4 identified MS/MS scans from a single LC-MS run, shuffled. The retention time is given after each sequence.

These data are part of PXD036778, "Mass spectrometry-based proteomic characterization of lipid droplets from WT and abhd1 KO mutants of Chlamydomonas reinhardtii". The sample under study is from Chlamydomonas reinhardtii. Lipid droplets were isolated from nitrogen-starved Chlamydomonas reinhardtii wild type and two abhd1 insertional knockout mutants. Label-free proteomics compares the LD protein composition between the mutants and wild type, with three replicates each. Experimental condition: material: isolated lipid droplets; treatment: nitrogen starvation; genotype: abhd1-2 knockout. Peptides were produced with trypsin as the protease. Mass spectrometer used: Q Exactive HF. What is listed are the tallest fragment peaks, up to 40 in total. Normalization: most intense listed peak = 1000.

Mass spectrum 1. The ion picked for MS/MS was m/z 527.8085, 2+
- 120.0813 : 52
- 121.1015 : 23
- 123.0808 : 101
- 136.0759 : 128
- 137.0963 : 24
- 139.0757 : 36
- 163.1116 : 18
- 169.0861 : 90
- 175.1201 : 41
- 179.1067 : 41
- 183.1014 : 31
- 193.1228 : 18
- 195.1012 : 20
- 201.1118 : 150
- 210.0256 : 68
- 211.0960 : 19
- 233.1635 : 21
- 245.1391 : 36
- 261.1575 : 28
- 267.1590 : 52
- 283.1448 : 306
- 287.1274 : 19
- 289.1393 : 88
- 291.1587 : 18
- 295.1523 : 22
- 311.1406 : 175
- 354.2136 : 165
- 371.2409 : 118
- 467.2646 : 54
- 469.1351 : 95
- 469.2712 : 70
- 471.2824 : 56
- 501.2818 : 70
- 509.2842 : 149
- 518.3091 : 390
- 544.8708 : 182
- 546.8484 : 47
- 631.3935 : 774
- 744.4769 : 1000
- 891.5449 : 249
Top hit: YFILFPVR 99%
Fragment annotation: y(6) 744.4769, y(5) 631.3935, y(4) 518.3091, a(2) 283.1448, y(7) 891.5449, b(2) 311.1406, y(3)-NH3 354.2136, imm. Y 136.0759, y(3) 371.2409, y(4)-NH3 501.2818, imm. F 120.0813, y(1) 175.1201
RT: 128.3 min

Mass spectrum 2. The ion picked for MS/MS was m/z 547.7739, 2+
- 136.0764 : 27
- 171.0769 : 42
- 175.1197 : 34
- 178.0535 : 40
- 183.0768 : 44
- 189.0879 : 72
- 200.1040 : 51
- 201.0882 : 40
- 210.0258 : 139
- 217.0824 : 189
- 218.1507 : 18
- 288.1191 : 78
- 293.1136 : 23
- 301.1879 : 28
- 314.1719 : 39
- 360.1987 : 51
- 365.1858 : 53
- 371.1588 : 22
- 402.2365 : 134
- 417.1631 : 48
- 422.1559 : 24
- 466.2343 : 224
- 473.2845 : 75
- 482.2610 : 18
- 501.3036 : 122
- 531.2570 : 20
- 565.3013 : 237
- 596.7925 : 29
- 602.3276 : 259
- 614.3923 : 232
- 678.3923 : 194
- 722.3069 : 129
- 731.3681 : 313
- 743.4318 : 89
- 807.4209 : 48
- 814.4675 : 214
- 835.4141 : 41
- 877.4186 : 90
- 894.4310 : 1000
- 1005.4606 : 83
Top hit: TDAELVTM[Oxidation]AK 99%
Fragment annotation: y(5) 565.3013, y(6)-CH4SO 614.3923, y(4) 466.2343, y(8)-CH4SO 814.4675, y(6) 678.3923, b(2) 217.0824, y(4)-CH4SO 402.2365, y(5)-CH4SO 501.3036, y(7)-CH4SO 743.4318, b(3) 288.1191, a(2) 189.0879, y(3) 365.1858, b(4) 417.1631, internal AEL 314.1719, y(3)-CH4SO 301.1879, y(2) 218.1507
RT: 31.4 min

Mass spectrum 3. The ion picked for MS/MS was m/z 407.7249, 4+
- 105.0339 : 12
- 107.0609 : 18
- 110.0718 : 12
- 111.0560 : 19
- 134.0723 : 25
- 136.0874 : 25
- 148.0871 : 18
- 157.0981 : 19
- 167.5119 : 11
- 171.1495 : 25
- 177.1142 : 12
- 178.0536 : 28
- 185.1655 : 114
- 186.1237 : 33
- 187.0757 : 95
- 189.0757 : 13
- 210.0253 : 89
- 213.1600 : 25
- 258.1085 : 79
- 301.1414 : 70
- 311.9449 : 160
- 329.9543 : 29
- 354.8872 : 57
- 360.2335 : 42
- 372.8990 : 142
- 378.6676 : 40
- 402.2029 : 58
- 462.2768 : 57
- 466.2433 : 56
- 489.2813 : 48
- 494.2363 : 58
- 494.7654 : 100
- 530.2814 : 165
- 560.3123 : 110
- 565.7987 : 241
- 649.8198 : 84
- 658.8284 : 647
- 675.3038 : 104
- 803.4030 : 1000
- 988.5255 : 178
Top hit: LVVGEAAGKGGEAEGRK 99%
Fragment annotation: y(8) 803.4030, y(14)^2 658.8284, y(12)^2 565.7987, y(10) 988.5255, y(11)^2 530.2814, a(2) 185.1655, y(5) 560.3123, y(10)^2 494.7654, y(14)-H2O^2 649.8198, internal GEA 258.1085, y(8)^2 402.2029, y(9)^2 466.2433, y(4) 489.2813, y(3) 360.2335, internal GK 186.1237, b(2) 213.1600, internal VG 157.0981
RT: 21.1 min

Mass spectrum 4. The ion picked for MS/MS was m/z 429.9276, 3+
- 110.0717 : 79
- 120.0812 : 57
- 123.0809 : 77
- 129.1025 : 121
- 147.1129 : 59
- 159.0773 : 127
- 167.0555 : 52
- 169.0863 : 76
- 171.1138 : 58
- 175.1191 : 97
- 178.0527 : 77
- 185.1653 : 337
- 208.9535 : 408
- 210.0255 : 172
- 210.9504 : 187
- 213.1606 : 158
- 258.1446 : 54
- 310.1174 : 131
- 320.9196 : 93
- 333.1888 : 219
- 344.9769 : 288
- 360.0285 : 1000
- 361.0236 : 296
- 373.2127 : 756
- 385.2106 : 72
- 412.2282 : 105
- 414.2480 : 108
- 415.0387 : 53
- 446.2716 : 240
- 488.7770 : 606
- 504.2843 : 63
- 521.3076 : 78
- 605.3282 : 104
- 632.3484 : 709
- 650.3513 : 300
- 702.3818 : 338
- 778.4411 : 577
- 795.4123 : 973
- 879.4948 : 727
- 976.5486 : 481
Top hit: VLVPTKEFVQK 99%
Fragment annotation: y(7) 879.4948, y(8)^2 488.7770, y(6) 778.4411, y(8) 976.5486, internal PTKEFV 702.3818, a(2) 185.1653, y(5) 650.3513, b(2) 213.1606, y(1)-H2O 129.1025, y(4) 521.3076, y(4)-NH3 504.2843, y(1) 147.1129, imm. F 120.0812, y(2)-NH3 258.1446
RT: 56.0 min